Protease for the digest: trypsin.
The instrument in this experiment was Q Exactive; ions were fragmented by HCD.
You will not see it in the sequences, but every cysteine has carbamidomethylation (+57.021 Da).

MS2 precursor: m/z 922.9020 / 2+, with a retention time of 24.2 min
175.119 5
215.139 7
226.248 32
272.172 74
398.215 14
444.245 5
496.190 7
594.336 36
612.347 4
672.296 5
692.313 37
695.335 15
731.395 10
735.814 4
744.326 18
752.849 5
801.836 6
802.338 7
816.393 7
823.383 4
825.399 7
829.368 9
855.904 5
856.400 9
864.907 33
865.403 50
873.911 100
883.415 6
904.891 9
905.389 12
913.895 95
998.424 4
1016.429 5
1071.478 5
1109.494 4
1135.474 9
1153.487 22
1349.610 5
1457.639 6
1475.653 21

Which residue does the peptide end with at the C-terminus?
R (arginine).

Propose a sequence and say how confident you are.
1) EIDGSGSQNQHPVGS[+79.9663]PR: almost certain

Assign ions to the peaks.
873.911 [precursor-H3PO4^2+]; 913.895 [precursor-H2O^2+]; 272.172 [y2]; 692.313 [y6]; 594.336 [y6-H3PO4]; 1153.487 [b11]; 1475.653 [b15-H3PO4]; 744.326 [y14^2+]; 695.335 [y14-H3PO4^2+]; 398.215 [y4-H3PO4]; 731.395 [y7-H3PO4]; 829.368 [y7]; 1135.474 [b11-H2O]; 496.190 [y4]; 802.338 [y15^2+ M+1]; 215.139 [a2]; 801.836 [y15^2+]; 1349.610 [b13]; 752.849 [y15-H3PO4^2+]; 175.119 [y1]; 1071.478 [y9]; 1016.429 [b10]; 672.296 [y12^2+]; 998.424 [b10-H2O]; 735.814 [y14-NH3^2+]

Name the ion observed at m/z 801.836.
The peak at m/z 801.836 belongs to y15^2+, i.e. the last 15 residues (DGSGSQNQHPVGSPR), charge 2+.

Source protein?
(thale cress) hypothetical protein (AT9943_LOCUS19176, A0A7G2FEQ1), residues 633 to 649 (other genes whose proteins hold it: 4).

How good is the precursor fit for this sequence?
Since the calculated m/z is 922.8998, the error works out to +2.4 ppm.

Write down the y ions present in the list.
y1, y2, y4, y6, y7, y9, y12, y14 and y15.